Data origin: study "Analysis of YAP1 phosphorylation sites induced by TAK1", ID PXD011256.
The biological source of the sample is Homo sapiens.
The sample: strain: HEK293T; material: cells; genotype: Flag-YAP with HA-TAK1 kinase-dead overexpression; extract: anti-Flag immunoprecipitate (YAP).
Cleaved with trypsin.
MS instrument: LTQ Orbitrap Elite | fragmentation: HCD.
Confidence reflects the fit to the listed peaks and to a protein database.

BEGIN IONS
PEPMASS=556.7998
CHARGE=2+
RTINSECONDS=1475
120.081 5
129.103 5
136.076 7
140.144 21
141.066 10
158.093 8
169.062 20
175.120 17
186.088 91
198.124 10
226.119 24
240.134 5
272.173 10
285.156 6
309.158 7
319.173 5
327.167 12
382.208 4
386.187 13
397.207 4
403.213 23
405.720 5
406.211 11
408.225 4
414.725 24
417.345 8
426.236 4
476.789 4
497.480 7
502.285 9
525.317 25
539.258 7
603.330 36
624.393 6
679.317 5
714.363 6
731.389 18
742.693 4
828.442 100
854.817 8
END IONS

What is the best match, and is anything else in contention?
{"ANVPQTVPMR": "99%"}

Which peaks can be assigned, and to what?
158.093 = a2 | 169.062 = b2-NH3 | 175.120 = y1 | 186.088 = b2 | 198.124 = int. PQ-CO | 226.119 = int. PQ | 285.156 = b3 | 309.158 = int. PQT-H2O | 327.167 = int. PQT | 382.208 = b4 | 386.187 = y3-NH3 | 403.213 = y3 | 405.720 = y7-H2O^2+ | 406.211 = y7-NH3^2+ | 414.725 = y7^2+ | 426.236 = int. VPQT | 502.285 = y4 | 603.330 = y5 | 714.363 = y6-NH3 | 731.389 = y6 | 828.442 = y7